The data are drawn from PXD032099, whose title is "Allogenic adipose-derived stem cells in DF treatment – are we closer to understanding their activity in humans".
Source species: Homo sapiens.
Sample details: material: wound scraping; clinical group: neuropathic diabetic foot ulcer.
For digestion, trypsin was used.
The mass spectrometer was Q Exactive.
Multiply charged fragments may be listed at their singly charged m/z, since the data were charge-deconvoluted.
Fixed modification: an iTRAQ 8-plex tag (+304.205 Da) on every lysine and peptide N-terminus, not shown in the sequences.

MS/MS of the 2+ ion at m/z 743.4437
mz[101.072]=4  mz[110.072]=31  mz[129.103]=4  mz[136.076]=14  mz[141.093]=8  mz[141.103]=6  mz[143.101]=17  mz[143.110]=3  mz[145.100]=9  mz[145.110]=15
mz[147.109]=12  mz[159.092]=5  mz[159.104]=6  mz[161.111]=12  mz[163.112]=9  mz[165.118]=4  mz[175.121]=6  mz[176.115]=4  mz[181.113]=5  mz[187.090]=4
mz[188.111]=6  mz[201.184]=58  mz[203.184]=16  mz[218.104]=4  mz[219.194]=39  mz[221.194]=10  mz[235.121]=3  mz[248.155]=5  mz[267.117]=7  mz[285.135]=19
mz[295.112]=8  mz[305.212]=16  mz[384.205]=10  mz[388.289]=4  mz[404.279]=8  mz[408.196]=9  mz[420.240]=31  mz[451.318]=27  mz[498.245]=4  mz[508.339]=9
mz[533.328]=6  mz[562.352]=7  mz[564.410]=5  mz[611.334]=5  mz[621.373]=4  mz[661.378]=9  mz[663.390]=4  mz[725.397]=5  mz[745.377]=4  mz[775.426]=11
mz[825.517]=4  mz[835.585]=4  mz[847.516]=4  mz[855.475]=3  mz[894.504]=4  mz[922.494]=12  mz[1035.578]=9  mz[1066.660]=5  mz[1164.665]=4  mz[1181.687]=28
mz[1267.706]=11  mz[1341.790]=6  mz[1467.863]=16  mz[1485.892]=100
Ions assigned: 1485.892: precursor, 420.240: b1, 451.318: y1, 305.212: intact tag, 922.494: b5, 775.426: b4, 1035.578: b6, 661.378: b3, 533.328: b2, 564.410: y2, 1066.660: y6, 825.517: y4, 894.504: a5, 101.072: Imm-Q
Candidates, best first:
1) DLQNFLK [0.70]
2) anything else [0.30]